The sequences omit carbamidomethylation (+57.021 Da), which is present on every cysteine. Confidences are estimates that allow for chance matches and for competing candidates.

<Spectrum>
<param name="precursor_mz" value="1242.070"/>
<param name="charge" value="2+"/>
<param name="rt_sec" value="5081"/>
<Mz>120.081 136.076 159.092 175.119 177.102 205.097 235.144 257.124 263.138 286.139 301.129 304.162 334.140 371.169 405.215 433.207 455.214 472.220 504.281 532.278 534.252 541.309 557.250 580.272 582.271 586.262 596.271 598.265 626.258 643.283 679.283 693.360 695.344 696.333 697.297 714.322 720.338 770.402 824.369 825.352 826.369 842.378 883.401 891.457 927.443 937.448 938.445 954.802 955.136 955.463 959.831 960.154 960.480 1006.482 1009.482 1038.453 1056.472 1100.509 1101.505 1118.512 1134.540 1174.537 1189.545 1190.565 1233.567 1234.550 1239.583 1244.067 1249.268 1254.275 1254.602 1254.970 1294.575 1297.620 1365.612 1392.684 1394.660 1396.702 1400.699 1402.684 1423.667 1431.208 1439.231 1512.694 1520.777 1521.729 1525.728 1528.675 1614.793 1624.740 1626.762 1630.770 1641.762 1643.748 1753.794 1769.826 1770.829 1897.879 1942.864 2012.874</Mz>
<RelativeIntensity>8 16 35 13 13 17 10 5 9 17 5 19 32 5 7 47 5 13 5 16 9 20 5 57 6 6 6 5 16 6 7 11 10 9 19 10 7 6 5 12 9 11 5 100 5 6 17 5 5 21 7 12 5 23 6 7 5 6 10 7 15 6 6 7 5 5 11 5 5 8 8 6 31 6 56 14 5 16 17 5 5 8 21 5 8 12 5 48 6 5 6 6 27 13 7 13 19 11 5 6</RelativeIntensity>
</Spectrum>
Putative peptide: DGLWNGAQLYACQDPTIFEER
Assignment confidence: 0.99
Mods: only the fixed ones
Molecular formula: C109H159N29O36S
Calculated monoisotopic mass: 2482.1223 Da
Explained intensity: 60%
Backbone bonds with an ion: 17 of 20
Protein: Tyrosine-protein kinase JAK3 (JAK3, P52333)
Location: 800-820
Species: Homo sapiens
Residues whose order the peaks leave open: D1-L3, P15-T16
Identified fragments: y1+ 175.119 | y2+ 304.162 | y3+ 433.207 | y4+ 580.272 | y5+ 693.360 | y7+ 891.457 | y8+ 1006.482 | y9+ 1134.540 | y10+ 1294.575 | y11+ 1365.612 | y12+ 1528.675 | y13+ 1641.762 | y14+ 1769.826 | y16+ 1897.879 | b3+ 286.139 | b4+ 472.220 | b5+ 586.262 | b6+ 643.283 | b7+ 714.322 | b8+ 842.378 | b9+ 955.463 | y13-NH3+ 1624.740 | b6-NH3+ 626.258 | b7-NH3+ 697.297 | b8-H2O+ 824.369 | b8-NH3+ 825.352 | b9-H2O+ 937.448 | b9-NH3+ 938.445 | b10-H2O+ 1100.509 | b10-NH3+ 1101.505 | precursor-NH3++ 1233.567 | int GAQ 257.124 | int WN 301.129 | int NGAQ 371.169 | int QLY 405.215 | immonium F 120.081 | immonium Y 136.076 | immonium W 159.092 | y14+ isotope 1770.829

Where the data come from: Origin (species): Homo sapiens. Sample conditions: extract: whole proteome; method: triplex SILAC (light/medium/heavy), basic reversed-phase fractionation, Q Exactive; silac mix: light DMSO, medium lenalidomide 1 uM, heavy lenalidomide 10 uM; fraction: 06. Proteolytic enzyme: trypsin. Fragmented by HCD.